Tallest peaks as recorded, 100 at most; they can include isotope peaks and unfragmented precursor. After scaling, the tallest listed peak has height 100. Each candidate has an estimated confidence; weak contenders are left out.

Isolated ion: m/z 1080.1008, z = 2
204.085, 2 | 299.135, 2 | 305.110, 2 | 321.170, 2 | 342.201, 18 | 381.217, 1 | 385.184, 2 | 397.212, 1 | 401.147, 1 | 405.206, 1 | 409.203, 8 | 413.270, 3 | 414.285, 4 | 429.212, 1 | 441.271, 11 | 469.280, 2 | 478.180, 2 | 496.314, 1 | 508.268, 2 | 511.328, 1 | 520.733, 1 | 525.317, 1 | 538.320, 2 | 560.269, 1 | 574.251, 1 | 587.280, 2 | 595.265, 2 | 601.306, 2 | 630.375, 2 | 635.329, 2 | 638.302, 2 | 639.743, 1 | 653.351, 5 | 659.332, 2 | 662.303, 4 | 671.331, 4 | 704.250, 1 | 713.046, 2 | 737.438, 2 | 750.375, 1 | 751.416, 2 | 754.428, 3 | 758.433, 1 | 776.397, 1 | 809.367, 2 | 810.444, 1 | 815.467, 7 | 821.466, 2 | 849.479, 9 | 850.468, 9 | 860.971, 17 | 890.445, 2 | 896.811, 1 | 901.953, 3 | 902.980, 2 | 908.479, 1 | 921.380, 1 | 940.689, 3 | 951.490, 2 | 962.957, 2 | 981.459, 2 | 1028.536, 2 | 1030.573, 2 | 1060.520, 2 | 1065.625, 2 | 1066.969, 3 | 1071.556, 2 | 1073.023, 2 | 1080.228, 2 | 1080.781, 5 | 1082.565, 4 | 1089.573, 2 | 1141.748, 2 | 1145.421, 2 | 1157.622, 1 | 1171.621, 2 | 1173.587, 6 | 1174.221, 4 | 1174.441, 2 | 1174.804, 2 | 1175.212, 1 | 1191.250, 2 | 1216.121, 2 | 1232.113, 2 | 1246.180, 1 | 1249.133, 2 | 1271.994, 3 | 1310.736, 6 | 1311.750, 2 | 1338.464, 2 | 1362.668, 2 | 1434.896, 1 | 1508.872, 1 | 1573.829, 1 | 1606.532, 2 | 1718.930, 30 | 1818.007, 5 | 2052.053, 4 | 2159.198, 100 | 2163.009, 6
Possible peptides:
  LIDVPDPVPALDVGQQLEIK (confidence 90%)
PTMs: none; Elemental formula: C98H163N23O31; Monoisotopic mass: 2158.1885 Da; Intensity explained: 49%; Source protein: Homeobox protein cut-like 1 (Cux1, P53564); Residues: 85-104; Organism: Mus musculus; Order taken from the database: L1-D3, P7-V8, P9-V13, Q16-K20
Explained peaks:
- 342.201: b3+
- 441.271: b4+
- 538.320: b5+
- 630.375: y5+
- 635.329: b6-H2O+
- 653.351: b6+
- 758.433: y6+
- 815.467: y7+
- 849.479: b8+
- 1310.736: y12+
- 1311.750: y12+ 13C
- 1718.930: y16+
- 1818.007: y17+
- 2159.198: prec+

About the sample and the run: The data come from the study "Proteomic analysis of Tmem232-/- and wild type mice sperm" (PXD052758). The biological source of the sample is Mus musculus. Experimental condition: material: sperm from caudal epididymis; time: 8 weeks old; multiplexed genotypes: Tmem232 knockout and wild type. Protease for the digest: trypsin. The experiment used timsTOF Pro as its mass spectrometer. Note that fragments of known charge are reported as if singly charged.